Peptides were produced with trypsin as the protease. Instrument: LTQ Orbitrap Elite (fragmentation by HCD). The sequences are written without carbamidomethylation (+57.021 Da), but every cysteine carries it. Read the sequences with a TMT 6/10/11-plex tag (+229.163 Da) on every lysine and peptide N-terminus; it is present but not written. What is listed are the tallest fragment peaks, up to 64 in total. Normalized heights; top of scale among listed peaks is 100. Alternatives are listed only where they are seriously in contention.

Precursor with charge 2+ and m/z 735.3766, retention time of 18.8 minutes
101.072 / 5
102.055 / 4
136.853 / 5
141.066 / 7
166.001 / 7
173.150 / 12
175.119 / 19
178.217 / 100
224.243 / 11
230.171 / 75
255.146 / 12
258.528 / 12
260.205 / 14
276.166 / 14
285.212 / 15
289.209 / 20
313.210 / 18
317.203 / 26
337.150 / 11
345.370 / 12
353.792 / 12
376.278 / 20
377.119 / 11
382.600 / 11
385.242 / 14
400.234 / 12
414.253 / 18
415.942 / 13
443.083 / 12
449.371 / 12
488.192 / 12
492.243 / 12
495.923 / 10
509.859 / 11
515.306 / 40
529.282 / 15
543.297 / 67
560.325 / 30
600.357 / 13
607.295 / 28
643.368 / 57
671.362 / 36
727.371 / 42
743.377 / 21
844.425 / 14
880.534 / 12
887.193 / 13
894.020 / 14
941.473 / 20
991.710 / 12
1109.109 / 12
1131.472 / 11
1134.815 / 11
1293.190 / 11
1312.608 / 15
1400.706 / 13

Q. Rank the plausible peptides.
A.
#1 SPDVDTPEQPR: 0.99

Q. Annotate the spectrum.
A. y1 +R = 175.119, y3 +QP = 400.234, y6 +TPE = 727.371, b1 +S = 317.203, b2 +P = 414.253, b3 +D = 529.282, b5 +VD = 743.377, b6 +T = 844.425, b7 +P = 941.473, y2-NH3 = 255.146, a1 = 289.209, imm Q = 101.072, imm E = 102.055, cleaved tag = 230.171

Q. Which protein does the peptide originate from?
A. Proline rich basic protein 1 (Prob1, A0A087WR45), residues 576 to 586.

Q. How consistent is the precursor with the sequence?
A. Computed m/z 735.3753, giving +1.7 ppm error.

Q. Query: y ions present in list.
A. y1, y3 and y6.